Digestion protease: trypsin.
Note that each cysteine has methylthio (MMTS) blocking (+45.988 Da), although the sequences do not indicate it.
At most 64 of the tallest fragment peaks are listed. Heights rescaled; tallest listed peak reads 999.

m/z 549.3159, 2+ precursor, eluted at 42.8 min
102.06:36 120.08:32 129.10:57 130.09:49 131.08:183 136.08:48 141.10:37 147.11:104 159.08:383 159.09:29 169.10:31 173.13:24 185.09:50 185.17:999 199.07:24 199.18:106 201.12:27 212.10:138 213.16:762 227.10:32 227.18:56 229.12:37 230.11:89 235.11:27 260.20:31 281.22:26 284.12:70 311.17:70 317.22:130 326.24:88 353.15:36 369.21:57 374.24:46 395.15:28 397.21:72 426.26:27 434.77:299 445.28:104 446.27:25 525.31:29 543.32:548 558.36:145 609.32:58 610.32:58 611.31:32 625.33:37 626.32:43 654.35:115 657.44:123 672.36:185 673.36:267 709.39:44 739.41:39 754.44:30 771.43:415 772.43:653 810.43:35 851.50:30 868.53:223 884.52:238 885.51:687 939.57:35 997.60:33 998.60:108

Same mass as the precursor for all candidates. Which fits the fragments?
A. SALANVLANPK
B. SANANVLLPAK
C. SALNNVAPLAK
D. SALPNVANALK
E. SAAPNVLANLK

Answer: E

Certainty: 90%
Explained peaks: 129.10 y1-H2O; 130.09 y1-NH3; 131.08 a2; 147.11 y1; 159.08 b2; 212.10 b3-H2O; 230.11 b3; 260.20 y2; 311.17 PNV internal; 374.24 y3; 426.26 y8-NH3++; 434.77 y8++; 445.28 y4; 558.36 y5; 657.44 y6; 851.50 y8-NH3; 868.53 y8; 939.57 y9